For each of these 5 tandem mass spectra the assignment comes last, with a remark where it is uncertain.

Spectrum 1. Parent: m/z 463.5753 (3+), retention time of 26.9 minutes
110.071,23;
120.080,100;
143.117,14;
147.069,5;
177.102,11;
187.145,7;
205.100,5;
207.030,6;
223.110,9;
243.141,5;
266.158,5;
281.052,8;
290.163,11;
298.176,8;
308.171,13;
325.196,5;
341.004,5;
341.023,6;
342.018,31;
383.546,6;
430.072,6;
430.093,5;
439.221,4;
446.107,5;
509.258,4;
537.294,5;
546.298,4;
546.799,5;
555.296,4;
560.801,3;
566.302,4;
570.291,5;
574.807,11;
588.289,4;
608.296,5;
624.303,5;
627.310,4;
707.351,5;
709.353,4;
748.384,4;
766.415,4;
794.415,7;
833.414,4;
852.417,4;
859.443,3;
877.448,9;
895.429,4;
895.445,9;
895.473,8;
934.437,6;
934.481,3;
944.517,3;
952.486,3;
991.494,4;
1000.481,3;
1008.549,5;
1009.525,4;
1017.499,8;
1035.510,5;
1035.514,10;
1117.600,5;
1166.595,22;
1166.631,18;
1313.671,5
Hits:
#1 AVHKGDSVTITGFG: near certain
Interpreted peaks: imm(H) 110.071; imm(F) 120.080; a2 143.117; y2 223.110; b3-H2O 290.163; b3 308.171; b11-H2O^2+ 546.298; b11^2+ 555.296; b12-H2O^2+ 574.807; b8 794.415; b9-H2O 877.448; b9 895.473; b10 1008.549; b12 1166.631; b13 1313.671

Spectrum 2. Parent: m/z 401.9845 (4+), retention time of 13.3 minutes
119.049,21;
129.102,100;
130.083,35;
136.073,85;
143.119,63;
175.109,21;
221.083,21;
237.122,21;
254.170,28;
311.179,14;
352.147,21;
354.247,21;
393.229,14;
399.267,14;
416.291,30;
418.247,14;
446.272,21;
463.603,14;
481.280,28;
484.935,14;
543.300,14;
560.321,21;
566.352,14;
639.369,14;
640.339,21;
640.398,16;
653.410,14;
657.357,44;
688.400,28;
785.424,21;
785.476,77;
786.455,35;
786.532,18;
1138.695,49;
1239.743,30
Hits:
#1 VYTTTPRKPNSALR as its M+1 isotope: likely
Interpreted peaks: imm(Y) 136.073; y7^2+ 393.229; y4 446.272; y5 560.321; y6-H2O 639.369; y6-NH3 640.339; y6 657.357; y7 785.476

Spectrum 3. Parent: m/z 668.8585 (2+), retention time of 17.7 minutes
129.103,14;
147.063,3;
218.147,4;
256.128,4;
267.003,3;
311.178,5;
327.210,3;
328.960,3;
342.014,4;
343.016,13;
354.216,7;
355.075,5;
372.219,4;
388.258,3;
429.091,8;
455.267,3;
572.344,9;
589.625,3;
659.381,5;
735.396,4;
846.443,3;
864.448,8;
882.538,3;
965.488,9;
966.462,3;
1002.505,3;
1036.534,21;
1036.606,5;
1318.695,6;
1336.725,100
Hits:
#1 ATKATEYPSAVAK: near certain
Interpreted peaks: y1-H2O 129.103; y2 218.147; int PSA 256.128; b4-H2O 354.216; b4 372.219; y4 388.258; b5-H2O 455.267; y6 572.344; y7 735.396; y8-H2O 846.443; y8 864.448; y9 965.488; b10-H2O 1002.505; y10 1036.534

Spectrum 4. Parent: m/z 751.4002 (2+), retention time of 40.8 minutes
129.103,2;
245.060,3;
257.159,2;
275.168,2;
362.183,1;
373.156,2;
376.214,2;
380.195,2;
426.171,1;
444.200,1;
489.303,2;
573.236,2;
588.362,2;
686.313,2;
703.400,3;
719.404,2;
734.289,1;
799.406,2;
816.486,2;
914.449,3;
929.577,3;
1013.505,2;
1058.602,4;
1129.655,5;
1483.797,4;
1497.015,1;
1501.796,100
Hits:
#1 M[+15.9949]N[-17.0265]KAELIDVLTQK: likely
Interpreted peaks: y1-H2O 129.103; b2 245.060; y2 275.168; b3 373.156; y3 376.214; b4-CH4SO 380.195; b4 444.200; y4 489.303; b5 573.236; y5 588.362; b6 686.313; y6 703.400; prec-CH4SO^2+ 719.404; b7 799.406; y7 816.486; y8 929.577; b9 1013.505; y9 1058.602; y10 1129.655; prec 1501.796

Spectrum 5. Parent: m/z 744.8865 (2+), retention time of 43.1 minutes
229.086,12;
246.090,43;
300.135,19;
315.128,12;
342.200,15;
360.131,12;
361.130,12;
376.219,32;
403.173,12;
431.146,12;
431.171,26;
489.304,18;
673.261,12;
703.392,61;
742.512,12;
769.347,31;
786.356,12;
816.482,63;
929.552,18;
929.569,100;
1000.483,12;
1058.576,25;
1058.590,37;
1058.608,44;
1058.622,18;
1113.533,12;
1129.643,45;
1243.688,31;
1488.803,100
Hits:
#1 MNNAELIDVLTQK: likely
Interpreted peaks: b2 246.090; int NAE 315.128; int LID 342.200; b3 360.131; y3 376.219; a4 403.173; b4 431.171; y4 489.304; y6 703.392; b7-NH3 769.347; y7 816.482; y8 929.569; b9 1000.483; y9 1058.608; y10 1129.643; y11 1243.688

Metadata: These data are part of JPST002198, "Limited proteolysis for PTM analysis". Purified protein subjected to limited proteolysis with trypsin; peptides analysed by LC-MS/MS on a TripleTOF 5600. Protein cleavage by trypsin. Data were collected on TripleTOF 5600.